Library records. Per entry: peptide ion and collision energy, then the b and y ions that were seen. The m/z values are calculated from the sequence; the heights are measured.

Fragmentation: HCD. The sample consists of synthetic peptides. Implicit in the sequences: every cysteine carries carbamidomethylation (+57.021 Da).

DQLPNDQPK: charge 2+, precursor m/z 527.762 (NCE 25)
(244.0928 77) = b2
(244.1656 4) = y2
(349.6770 5) = y6²⁺
(357.1768 20) = b3
(372.2242 1) = y3
(406.2191 6) = y7²⁺
(601.2940 2) = y5
(698.3468 100) = y6
(811.4308 27) = y7

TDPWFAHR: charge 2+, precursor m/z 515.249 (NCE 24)
(175.1190 2) = y1
(217.0819 7) = b2
(312.1779 2) = y2
(358.6850 1) = y5²⁺
(383.2150 4) = y3
(407.2114 100) = y6²⁺
(464.7249 4) = y7²⁺
(530.2834 12) = y4
(716.3627 7) = y5
(813.4155 15) = y6

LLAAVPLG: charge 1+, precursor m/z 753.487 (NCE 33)
(189.1234 6) = y2
(227.1754 18) = b2
(286.1761 100) = y3
(298.2125 61) = b3
(369.2496 78) = b4
(385.2445 10) = y4
(468.3181 13) = b5
(565.3708 2) = b6

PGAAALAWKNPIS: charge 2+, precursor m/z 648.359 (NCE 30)
(106.0499 4) = y1
(155.0815 34) = b2
(219.1339 7) = y2
(226.1186 84) = b3
(297.1557 84) = b4
(316.1867 58) = y3
(368.1928 100) = b5
(430.2296 29) = y4
(433.7478 4) = b9²⁺
(481.2769 69) = b6
(490.7693 29) = b10²⁺
(539.2957 78) = b11²⁺
(552.3140 57) = b7
(558.3246 29) = y5
(595.8376 19) = b12²⁺
(738.3933 25) = b8
(744.4039 29) = y6
(815.4410 32) = y7
(866.4883 20) = b9
(928.5251 21) = y8
(980.5312 33) = b10
(999.5622 12) = y9
(1070.5994 7) = y10
(1141.6365 4) = y11
(1198.6578 6) = y12

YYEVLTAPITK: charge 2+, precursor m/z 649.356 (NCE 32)
(147.1128 9) = y1
(248.1605 31) = y2
(327.1339 56) = b2
(361.2445 2) = y3
(456.1765 43) = b3
(458.2973 100) = y4
(529.3344 29) = y5
(555.2449 6) = b4
(630.3821 45) = y6
(743.4662 45) = y7
(842.5346 27) = y8
(971.5771 33) = y9
(1134.6405 4) = y10

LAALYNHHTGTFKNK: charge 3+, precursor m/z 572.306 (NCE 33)
(147.1128 16) = y1
(185.1284 78) = b2
(256.1656 39) = b3
(261.1557 34) = y2
(369.2496 2) = b4
(389.2507 8) = y3
(466.7511 4) = y8²⁺
(511.2643 9) = b9²⁺
(535.2805 15) = y9²⁺
(536.3191 5) = y4
(592.3020 15) = y10²⁺
(673.8336 56) = y11²⁺
(694.3882 12) = y6
(730.3757 43) = y12²⁺
(765.8942 100) = y13²⁺
(784.9020 2) = b14²⁺
(795.4359 19) = y7
(801.4128 62) = y14²⁺
(932.4948 20) = y8
(1069.5537 8) = y9
(1183.5967 5) = y10
(1346.6600 3) = y11